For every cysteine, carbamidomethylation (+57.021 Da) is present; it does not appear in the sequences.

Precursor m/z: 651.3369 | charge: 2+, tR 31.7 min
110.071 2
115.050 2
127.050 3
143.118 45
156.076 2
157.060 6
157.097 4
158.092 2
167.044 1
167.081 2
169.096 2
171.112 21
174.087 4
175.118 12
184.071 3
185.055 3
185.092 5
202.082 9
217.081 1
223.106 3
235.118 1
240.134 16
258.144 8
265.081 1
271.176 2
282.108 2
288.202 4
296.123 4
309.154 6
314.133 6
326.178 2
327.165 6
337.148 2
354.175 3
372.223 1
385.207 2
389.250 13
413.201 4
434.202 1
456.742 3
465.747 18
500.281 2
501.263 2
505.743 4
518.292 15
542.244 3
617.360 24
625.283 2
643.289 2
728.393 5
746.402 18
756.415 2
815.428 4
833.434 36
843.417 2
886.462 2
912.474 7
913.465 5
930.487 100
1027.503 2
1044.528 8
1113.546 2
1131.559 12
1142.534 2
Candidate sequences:
1. GLSNPSEVETLR	confident
Chemical formula: C54H92N16O21
Theoretical neutral mass: 1300.6623 Da
Error: -2.3 ppm
Intensity explained: 88%
Backbone bonds with an ion: 10 of 11
Precursor neutral mass: 1300.659 Da
Peak identities: {"143.118": "a2", "157.097": "int(PS-CO)", "158.092": "y1-NH3", "167.081": "int(PS-H2O)", "171.112": "b2", "174.087": "int(SN-CO)", "175.118": "y1", "184.071": "int(SN-H2O)", "185.092": "int(PS)", "202.082": "int(SN)", "217.081": "int(SE)", "240.134": "b3-H2O", "258.144": "b3", "271.176": "y2-NH3", "288.202": "y2", "296.123": "int(PSE-H2O)", "314.133": "int(PSE)", "354.175": "b4-H2O", "372.223": "y3-NH3", "389.250": "y3", "413.201": "int(PSEV)", "456.742": "y8-H2O^2", "465.747": "y8^2", "500.281": "y4-H2O", "501.263": "y4-NH3", "518.292": "y4", "542.244": "int(PSEVE)", "617.360": "y5", "643.289": "int(PSEVET)", "728.393": "y6-H2O", "746.402": "y6", "815.428": "y7-H2O", "833.434": "y7", "912.474": "y8-H2O", "913.465": "y8-NH3", "930.487": "y8", "1027.503": "y9-NH3", "1044.528": "y9", "1113.546": "y10-H2O", "1131.559": "y10"}

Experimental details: Sample details: run type: standard. Fragmentation mode: HCD. No biological sample was used; the peptides were synthesised.